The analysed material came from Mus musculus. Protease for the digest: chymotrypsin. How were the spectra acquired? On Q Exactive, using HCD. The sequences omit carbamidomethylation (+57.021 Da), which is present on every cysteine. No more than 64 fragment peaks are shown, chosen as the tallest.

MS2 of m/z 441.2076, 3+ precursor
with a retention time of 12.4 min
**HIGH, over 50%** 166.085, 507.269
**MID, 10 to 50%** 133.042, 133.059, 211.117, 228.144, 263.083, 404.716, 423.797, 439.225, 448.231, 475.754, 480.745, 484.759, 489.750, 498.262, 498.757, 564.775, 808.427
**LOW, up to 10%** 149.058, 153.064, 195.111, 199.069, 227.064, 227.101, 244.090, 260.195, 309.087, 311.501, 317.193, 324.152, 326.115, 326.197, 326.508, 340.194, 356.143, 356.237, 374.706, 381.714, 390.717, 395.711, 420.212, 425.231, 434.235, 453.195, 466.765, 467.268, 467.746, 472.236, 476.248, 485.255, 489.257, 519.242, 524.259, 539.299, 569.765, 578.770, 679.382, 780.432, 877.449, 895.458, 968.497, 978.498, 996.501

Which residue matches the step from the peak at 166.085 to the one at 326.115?
Measured gap 160.030 versus residue mass 160.031: a match to cysteine (C) with carbamidomethylation.

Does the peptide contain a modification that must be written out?
No, none.

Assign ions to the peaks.
mz,ion
166.085,y1 +F
326.115,y2 +C
228.144,b2 +AR
356.237,b3 +K
679.382,b6 +PPE
340.194,b6 2+
808.427,b7 +E
404.716,b7 2+
895.458,b8 +S
448.231,b8 2+
996.501,b9 +T
498.757,b9 2+
578.770,b10 2+ +C
211.117,b2-NH3
395.711,b7-H2O 2+
877.449,b8-H2O
439.225,b8-H2O 2+
978.498,b9-H2O
489.750,b9-H2O 2+
569.765,b10-H2O 2+
780.432,a7
195.111,int. PP
227.101,int. PE
324.152,int. PPE
356.143,int. PEE
453.195,int. PPEE
133.042,imm(C(cam))

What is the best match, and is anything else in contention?
ARKPPEESTCF [almost certain, 99%]

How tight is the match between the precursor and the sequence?
Theory gives m/z 441.2117; the error is then -9.3 ppm.

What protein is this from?
ADAMTS-like protein 2 (Adamtsl2, Q7TSK7), residues 846 to 856.

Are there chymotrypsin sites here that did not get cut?
There are none.

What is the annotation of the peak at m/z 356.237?
m/z 356.237: b3, the first 3 residues (ARK), charge 1+.